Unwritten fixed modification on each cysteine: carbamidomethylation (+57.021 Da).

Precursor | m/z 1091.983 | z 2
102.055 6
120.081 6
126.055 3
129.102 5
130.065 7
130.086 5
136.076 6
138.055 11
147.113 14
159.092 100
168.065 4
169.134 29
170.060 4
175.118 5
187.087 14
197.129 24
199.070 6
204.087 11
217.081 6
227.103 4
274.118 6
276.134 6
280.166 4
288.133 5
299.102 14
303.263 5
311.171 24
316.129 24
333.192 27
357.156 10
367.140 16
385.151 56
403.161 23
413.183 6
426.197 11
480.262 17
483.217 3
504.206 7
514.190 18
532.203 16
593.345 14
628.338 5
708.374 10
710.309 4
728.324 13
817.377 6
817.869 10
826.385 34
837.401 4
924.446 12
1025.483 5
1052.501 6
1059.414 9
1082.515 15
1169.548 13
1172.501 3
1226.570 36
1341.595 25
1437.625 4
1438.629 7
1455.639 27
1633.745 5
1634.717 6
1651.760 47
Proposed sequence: ESWEPVNN[Deamidated]GSGTSEDLFWK [0.99]
PTMs: deamidation on N8
Formula: C97H135N23O35
Explained intensity: 82%
Bonds covered: 14 of 18
Annotation: {"159.09": "immonium W", "385.15": "b3-H2O", "1651.76": "y15", "1226.57": "y11", "826.39": "y15^2+", "169.13": "int. PV-CO", "333.19": "y2", "1455.64": "y13", "1341.60": "y12", "316.13": "int. WE", "311.17": "int. PVN", "197.13": "int. PV", "403.16": "b3", "514.19": "b4-H2O", "480.26": "y3", "532.20": "b4", "1082.52": "y9", "593.35": "y4", "147.11": "y1", "1169.55": "y10", "728.32": "b6", "924.45": "y7", "426.20": "int. PVNN[Deamidated]", "817.87": "y15-NH3^2+", "708.37": "y5", "504.21": "a4", "1438.63": "y13-H2O iso1", "199.07": "b2-H2O", "413.18": "int. WEP", "120.08": "immonium F", "274.12": "int. SW", "817.38": "y15-H2O^2+", "217.08": "b2", "102.06": "a1", "130.09": "y1-NH3", "1633.75": "y15-H2O", "288.13": "int. WE-CO", "129.10": "y1-H2O", "1437.63": "y13-H2O", "227.10": "int. EP", "710.31": "b6-H2O", "483.22": "int. PVNN[Deamidated]G"}

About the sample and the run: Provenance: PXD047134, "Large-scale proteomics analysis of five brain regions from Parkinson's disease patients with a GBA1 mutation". The sample material stems from Homo sapiens. Recorded for this sample: material: brain tissue; clinical group: idiopathic Parkinson's disease. Enzyme: trypsin. The spectra come from Q Exactive HF, and fragmentation was by HCD.